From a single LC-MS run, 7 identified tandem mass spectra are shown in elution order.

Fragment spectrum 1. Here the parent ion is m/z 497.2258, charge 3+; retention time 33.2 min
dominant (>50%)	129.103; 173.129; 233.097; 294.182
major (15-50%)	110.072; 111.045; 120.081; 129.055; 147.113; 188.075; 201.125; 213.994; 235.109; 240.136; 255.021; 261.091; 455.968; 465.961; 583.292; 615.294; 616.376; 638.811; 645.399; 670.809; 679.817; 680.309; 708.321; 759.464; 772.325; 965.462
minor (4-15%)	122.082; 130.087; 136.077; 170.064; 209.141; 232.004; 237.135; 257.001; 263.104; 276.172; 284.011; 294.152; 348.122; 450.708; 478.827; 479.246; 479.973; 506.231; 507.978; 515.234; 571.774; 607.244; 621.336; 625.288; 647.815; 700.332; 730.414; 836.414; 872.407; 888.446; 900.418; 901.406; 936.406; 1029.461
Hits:
1. MESIEKM[Oxidation]ESDFK (prob. 99%)
Measured neutral mass: 1488.656 Da | Order not shown by the fragments: E8-D10
Explained peaks: 120.08: immonium F, 129.10: y1-H2O, 130.09: y1-NH3, 147.11: y1, 233.10: a2, 261.09: b2, 276.17: y2-H2O, 294.18: y2, 348.12: b3, 450.71: y7 2+, 506.23: y8-H2O 2+, 515.23: y8 2+, 571.77: y9 2+, 583.29: y10-CH4SO 2+, 615.29: y10 2+, 625.29: y5, 647.82: y11-CH4SO 2+, 670.81: y11-H2O 2+, 679.82: y11 2+, 700.33: b6-H2O, 708.32: y6-CH4SO, 772.33: y6, 836.41: y7-CH4SO, 900.42: y7, 965.46: y8-CH4SO, 1029.46: y8

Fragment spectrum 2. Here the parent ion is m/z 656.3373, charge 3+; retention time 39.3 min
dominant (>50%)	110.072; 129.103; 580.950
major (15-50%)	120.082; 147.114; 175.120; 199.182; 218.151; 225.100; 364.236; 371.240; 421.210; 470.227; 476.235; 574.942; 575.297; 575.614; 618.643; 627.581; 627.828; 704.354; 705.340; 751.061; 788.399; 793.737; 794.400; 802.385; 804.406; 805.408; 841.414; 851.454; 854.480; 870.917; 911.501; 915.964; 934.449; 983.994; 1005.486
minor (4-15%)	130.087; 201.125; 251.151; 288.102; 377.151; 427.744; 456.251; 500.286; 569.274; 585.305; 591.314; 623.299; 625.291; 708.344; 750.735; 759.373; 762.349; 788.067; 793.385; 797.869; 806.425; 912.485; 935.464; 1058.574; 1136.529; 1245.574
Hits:
1. ILHSTGLEFQHQ[Deamidated]VEEAK (prob. 99%)
Measured neutral mass: 1965.990 Da | Order not shown by the fragments: S4-T5, G6-L7, F9-Q10
Explained peaks: 110.07: immonium H, 120.08: immonium F, 129.10: y1-H2O, 130.09: y1-NH3, 147.11: y1, 199.18: a2, 201.13: y2-NH3, 218.15: y2, 364.24: b3, 421.21: y7 2+, 476.24: y4, 575.30: y5, 580.95: y15 3+, 591.31: b6-H2O, 618.64: y16 3+, 623.30: y10 2+, 704.35: y6, 708.34: y12 2+, 793.39: y14-H2O 2+, 802.39: y14 2+, 841.41: y7, 851.45: b8, 870.92: y15 2+, 983.99: parent 2+, 1245.57: y10

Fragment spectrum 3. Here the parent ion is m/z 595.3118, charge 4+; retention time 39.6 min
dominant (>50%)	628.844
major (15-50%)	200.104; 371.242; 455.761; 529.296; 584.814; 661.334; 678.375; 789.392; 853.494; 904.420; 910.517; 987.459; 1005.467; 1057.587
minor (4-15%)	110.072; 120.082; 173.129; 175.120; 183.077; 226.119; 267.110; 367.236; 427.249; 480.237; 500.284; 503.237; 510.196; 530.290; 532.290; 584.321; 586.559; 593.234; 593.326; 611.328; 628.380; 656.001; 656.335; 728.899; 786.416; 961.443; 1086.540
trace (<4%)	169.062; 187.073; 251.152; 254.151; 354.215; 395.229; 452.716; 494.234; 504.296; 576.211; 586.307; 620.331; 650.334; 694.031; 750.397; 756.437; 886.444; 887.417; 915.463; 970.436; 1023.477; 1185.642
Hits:
1. EGLIHEQDTVAQFGPQKEPVR (prob. 99%)
Measured neutral mass: 2377.218 Da | Order not shown by the fragments: H5-Q7, P19-V20
Explained peaks: 110.07: immonium H, 120.08: immonium F, 169.06: b2-H2O, 175.12: y1, 187.07: b2, 200.10: int. AQ, 226.12: int. PQ, 251.15: int. IH, 267.11: int. HE, 354.22: y3-NH3, 371.24: y3, 395.23: b4-H2O, 427.25: y7 2+, 452.72: b8-H2O 2+, 455.76: y8 2+, 500.28: y4, 503.24: b9-H2O 2+, 510.20: int. HEQD, 529.30: y9 2+, 532.29: b5-H2O, 584.32: y10-H2O 2+, 584.81: y10-NH3 2+, 593.33: y10 2+, 620.33: y11-NH3 2+, 628.38: y5, 628.84: y11 2+, 656.00: y17 3+, 656.34: y17 3+ 13C, 678.38: y12 2+, 728.90: y13 2+, 750.40: y20 3+, 756.44: y6, 786.42: y14 2+, 789.39: b7-H2O, 853.49: y7, 904.42: b8-H2O, 910.52: y8, 1005.47: b9-H2O, 1023.48: b9, 1057.59: y9, 1185.64: y10

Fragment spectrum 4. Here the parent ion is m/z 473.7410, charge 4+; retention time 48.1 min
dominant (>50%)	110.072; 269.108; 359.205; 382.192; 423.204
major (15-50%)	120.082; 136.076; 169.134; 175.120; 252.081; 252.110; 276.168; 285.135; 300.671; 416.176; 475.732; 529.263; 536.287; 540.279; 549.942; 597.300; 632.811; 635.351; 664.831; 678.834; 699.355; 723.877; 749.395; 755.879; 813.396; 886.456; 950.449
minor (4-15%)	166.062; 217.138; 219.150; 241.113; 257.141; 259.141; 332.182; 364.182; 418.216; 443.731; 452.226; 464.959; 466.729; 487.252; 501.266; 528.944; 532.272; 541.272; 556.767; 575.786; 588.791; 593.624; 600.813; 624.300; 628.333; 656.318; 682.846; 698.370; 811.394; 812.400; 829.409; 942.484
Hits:
1. LMHFVNSLHNYIM[Oxidation]TR (prob. 99%)
Measured neutral mass: 1890.935 Da | Order not shown by the fragments: none
Explained peaks: 110.07: immonium H, 120.08: immonium F, 136.08: immonium Y, 175.12: y1, 217.14: a2, 241.11: int. MH-CO, 252.11: int. HN, 257.14: int. HF-CO, 259.14: y2-NH3, 269.11: int. MH, 276.17: y2, 285.14: int. HF, 359.21: y3-CH4SO, 364.18: b3-H2O, 382.19: b3, 416.18: int. MHF, 423.20: y3, 443.73: y7-CH4SO 2+, 452.23: int. NSLH, 466.73: y7-H2O 2+, 475.73: y7 2+, 501.27: a4, 529.26: b4, 532.27: y8 2+, 536.29: y4, 540.28: b9 2+, 549.94: y13 3+, 575.79: y9 2+, 588.79: b10-NH3 2+, 593.62: y14 3+, 597.30: b10 2+, 600.81: y10-CH4SO 2+, 624.30: y10-NH3 2+, 628.33: b5, 632.81: y10 2+, 635.35: y5-CH4SO, 678.83: b11 2+, 699.36: y5, 723.88: y12-CH4SO 2+, 749.40: y6-CH4SO, 755.88: y12 2+, 811.39: b7-H2O, 813.40: y6, 829.41: b7, 886.46: y7-CH4SO, 942.48: b8, 950.45: y7

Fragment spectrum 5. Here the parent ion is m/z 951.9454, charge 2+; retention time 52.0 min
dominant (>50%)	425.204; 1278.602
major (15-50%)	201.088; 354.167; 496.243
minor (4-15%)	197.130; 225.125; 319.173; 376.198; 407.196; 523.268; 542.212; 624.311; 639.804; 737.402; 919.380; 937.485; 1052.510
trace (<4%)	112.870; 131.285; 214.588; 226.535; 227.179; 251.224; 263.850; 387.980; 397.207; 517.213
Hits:
1. [Gln->pyro-Glu]-QLEAAEPEDAELTFGSGR (prob. 99%)
Measured neutral mass: 1901.876 Da | Order not shown by the fragments: Q1-L2, P7-E8, A10-E11, S16-R18
Explained peaks: 197.13: a2, 201.09: int. EA, 225.13: b2, 319.17: y3, 354.17: b3, 376.20: y4, 397.21: a4, 407.20: b4-H2O, 425.20: b4, 496.24: b5, 523.27: y5, 542.21: int. PEDAE, 624.31: y6, 639.80: y12 2+, 737.40: y7, 937.49: y9, 1052.51: y10, 1278.60: y12

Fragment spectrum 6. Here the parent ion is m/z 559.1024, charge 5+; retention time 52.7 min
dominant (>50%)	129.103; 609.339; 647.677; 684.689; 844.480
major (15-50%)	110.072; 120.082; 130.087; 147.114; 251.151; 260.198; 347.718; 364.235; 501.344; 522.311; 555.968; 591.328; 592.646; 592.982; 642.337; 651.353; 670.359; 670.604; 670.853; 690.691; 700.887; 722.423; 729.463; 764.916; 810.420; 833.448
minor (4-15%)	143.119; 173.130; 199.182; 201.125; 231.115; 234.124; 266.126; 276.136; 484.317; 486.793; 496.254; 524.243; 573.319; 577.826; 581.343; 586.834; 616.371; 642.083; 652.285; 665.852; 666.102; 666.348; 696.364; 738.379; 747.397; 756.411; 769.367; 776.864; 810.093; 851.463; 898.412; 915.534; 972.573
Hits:
1. ILHSTGLEFQHQVEEAKDLDQLIK (prob. 98%)
Measured neutral mass: 2790.476 Da | Order not shown by the fragments: I1-H3, S4-T5, F9-Q10, Q21-L22
Explained peaks: 110.07: immonium H, 120.08: immonium F, 129.10: y1-H2O, 130.09: y1-NH3, 147.11: y1, 199.18: a2, 251.15: int. LH, 260.20: y2, 266.13: int. QH, 276.14: int. FQ, 364.24: b3, 484.32: y4-NH3, 486.79: y8 2+, 501.34: y4, 522.31: y9 2+, 555.97: y14 3+, 577.83: y10-H2O 2+, 581.34: a6, 586.83: y10 2+, 591.33: b6-H2O, 609.34: b6, 616.37: y5, 647.68: y16 3+, 651.35: y11 2+, 690.69: y17 3+, 696.36: b12 2+, 700.89: y12 2+, 722.42: b7, 729.46: y6, 747.40: y19 3+, 756.41: y13-NH3 2+, 764.92: y13 2+, 810.09: y21 3+, 810.42: b14 2+, 833.45: y14 2+, 844.48: y7, 851.46: b8, 972.57: y8

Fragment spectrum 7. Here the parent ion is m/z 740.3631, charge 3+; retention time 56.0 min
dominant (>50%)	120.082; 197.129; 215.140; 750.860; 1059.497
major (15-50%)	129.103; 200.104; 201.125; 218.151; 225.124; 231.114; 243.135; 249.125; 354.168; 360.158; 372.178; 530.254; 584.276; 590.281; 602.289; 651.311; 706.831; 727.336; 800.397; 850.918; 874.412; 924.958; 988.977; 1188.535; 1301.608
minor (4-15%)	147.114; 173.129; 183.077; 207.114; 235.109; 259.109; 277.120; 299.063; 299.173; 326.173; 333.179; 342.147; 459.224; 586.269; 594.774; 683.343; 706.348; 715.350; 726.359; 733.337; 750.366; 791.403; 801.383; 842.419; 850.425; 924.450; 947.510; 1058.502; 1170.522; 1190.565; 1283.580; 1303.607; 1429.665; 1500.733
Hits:
1. ELEFTVAQLEGQFHQEN[Deamidated]AK (prob. 95%)
Measured neutral mass: 2218.067 Da | Order not shown by the fragments: E1-L2, G11-Q12, Q15-E16
Explained peaks: 120.08: immonium F, 129.10: y1-H2O, 147.11: y1, 200.10: int. AQ, 201.13: y2-NH3, 215.14: a2, 218.15: y2, 225.12: b2-H2O, 231.11: int. FT-H2O, 243.14: b2, 249.13: int. FT, 259.11: int. EF-H2O, 277.12: int. EF, 299.17: int. VAQ, 333.18: y3, 354.17: b3-H2O, 372.18: b3, 530.25: y9 2+, 590.28: y5, 594.77: y10 2+, 602.29: b5-H2O, 651.31: y11 2+, 706.35: y12-H2O 2+, 706.83: y12-NH3 2+, 715.35: y12 2+, 727.34: y6, 750.86: y13 2+, 791.40: y14-H2O 2+, 800.40: y14 2+, 842.42: y15-NH3 2+, 850.92: y15 2+, 874.41: y7, 924.45: y16 2+, 988.98: y17 2+, 1059.50: y9, 1170.52: y10-H2O, 1188.54: y10, 1301.61: y11, 1429.67: y12, 1500.73: y13

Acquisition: The sample comes from Homo sapiens. Proteins were digested with trypsin. The experiment used HCD for fragmentation.